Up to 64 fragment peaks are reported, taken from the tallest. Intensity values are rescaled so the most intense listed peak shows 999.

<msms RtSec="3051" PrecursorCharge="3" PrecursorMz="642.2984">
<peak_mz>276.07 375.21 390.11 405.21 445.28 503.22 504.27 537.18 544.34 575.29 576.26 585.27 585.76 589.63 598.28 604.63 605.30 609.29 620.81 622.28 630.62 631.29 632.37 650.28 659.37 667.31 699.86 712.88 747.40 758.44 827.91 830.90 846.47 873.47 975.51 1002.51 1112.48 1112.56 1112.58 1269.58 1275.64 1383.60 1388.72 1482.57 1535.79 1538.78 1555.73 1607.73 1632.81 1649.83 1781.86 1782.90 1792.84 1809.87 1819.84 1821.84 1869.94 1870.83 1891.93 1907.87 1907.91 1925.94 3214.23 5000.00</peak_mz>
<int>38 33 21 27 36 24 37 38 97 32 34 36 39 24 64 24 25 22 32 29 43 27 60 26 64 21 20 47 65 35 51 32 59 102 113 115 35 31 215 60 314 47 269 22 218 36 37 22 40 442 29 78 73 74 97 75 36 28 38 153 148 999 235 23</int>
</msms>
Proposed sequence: DC[Carbamidomethyl]NFLYHEVDKVTER
Reliability: very high, 99%
Mods: carbamidomethylation on C2
Error: -2.7 ppm
Bonds covered: 12 of 14
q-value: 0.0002
Neutral mass: 1923.873 Da
What each peak is: b2 (276.07); int. NFL (375.21); b3 (390.11); y3 (405.21); y4 (504.27); b4 (537.18); y5 (632.37); y6 (747.40); y7 (846.47); y8 (975.51); y9 (1112.58); y10 (1275.64); y11 (1388.72); y12 (1535.79); y13-NH3 (1632.81); y13 (1649.83); y14-NH3 (1792.84); y14 (1809.87)

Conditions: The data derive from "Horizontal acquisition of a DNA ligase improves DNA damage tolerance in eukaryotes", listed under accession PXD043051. Sample organism: Adineta vaga. Experimental condition: material: whole animal soluble protein extract. Protein cleavage by trypsin. Instrument | timsTOF Pro.